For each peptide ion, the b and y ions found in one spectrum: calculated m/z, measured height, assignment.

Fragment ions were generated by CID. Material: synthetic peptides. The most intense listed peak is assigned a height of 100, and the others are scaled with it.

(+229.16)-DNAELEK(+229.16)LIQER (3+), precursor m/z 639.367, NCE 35
273.156 2 y_4++
304.162 2 y_2
345.197 12 b_1
432.220 5 y_3
459.240 7 b_2
508.327 22 y_6++
530.277 9 b_3
545.304 7 y_4
572.848 3 y_7++
629.390 36 y_8++
658.388 8 y_5
659.320 30 b_4
686.398 38 b_8++
693.911 6 y_9++
729.430 15 y_10++
742.940 28 b_9++
772.404 8 b_5
786.451 25 y_11++
806.969 43 b_10++
871.490 100 b_11++
901.446 16 b_6
1015.646 2 y_6
1144.689 1 y_7

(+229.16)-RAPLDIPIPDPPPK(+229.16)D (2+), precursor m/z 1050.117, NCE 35
386.271 1 b_1
491.303 1 y_2
588.355 7 y_3
667.445 14 b_4
685.408 5 y_4
782.461 100 y_5
895.556 2 b_6
983.598 5 b_14++
992.609 5 b_7
994.541 3 y_7
1105.693 3 b_8
1204.677 1 y_9
1317.762 91 y_10

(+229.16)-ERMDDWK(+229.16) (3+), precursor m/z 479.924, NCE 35
258.161 7 b_2++
323.681 2 b_3++
359.213 4 b_1
376.276 25 y_1
381.194 84 b_4++
438.708 100 b_5++
462.228 20 y_5++
531.747 3 b_6++
540.279 12 y_6++
562.355 67 y_2
677.382 24 y_3
761.381 1 b_4
792.409 1 y_4
876.408 4 b_5
923.449 1 y_5

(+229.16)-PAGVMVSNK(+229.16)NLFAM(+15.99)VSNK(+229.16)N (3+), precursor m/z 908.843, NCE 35
398.260 9 b_2
455.282 9 b_3
554.350 18 b_4
671.899 18 b_9++
685.390 18 b_5
691.394 27 y_4
728.921 73 b_10++
784.459 36 b_6
785.463 100 b_11++
790.462 18 y_5
858.997 73 b_12++
870.498 18 y_11++
871.491 27 b_7
894.516 18 b_13++
927.519 9 y_12++
937.497 18 y_6
968.033 27 b_14++
971.035 18 y_13++
985.534 27 b_8
1008.535 18 y_7
1017.568 36 b_15++
1061.084 9 b_16++
1086.089 18 y_15++
1155.603 18 y_8
1164.134 18 y_17++
1199.653 9 y_18++